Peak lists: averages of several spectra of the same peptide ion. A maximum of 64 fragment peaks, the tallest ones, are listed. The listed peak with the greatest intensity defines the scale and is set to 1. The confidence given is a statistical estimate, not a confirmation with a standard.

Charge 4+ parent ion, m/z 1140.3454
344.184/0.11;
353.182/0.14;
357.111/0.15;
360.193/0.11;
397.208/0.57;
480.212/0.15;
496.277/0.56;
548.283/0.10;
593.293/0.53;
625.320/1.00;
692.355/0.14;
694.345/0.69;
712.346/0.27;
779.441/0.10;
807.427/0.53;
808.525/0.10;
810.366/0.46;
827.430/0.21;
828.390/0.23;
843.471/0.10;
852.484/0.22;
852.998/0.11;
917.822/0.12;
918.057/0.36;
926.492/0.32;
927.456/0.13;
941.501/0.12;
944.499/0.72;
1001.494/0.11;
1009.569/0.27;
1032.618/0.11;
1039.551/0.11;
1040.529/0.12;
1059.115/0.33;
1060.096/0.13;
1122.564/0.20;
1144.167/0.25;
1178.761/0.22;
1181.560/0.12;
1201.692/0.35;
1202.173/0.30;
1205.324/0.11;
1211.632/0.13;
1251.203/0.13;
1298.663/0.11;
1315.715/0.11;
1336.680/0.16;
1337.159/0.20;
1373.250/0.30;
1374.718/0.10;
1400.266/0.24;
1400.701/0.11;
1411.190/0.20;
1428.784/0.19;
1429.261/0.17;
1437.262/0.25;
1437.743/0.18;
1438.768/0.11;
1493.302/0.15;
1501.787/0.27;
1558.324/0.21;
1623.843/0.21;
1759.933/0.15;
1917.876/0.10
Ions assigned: [(1201.692, "y23^2+"), (1059.115, "y20^2+"), (1373.250, "y26^2+"), (1501.787, "y28^2+"), (1009.569, "y19^2+"), (1144.167, "y22^2+"), (1437.262, "y27^2+"), (852.484, "y15^2+"), (1178.761, "y10"), (1623.843, "y30^2+"), (1558.324, "y29^2+"), (1428.784, "y27-NH3^2+"), (1437.743, "y27^2+ isotope"), (1493.302, "y28-NH3^2+"), (353.182, "b3-H2O"), (1251.203, "y24^2+"), (1181.560, "b11-H2O"), (1315.715, "y25^2+"), (852.998, "y15^2+ isotope"), (843.471, "y15-H2O^2+"), (808.525, "y7")]
Peptide matches:
1. EQLEDN[Deamidated]VVLGTLMLEQDEVDGLVSGAVHTTAN[Deamidated]TIRPPLQLIK - moderate
2. EQLEDNVVLGTLMLEQ[Deamidated]DEVDGLVSGAVHTTAN[Deamidated]TIRPPLQLIK - very low
Organism: Escherichia coli

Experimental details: The sample under study is from Escherichia coli. Dissociation method: HCD.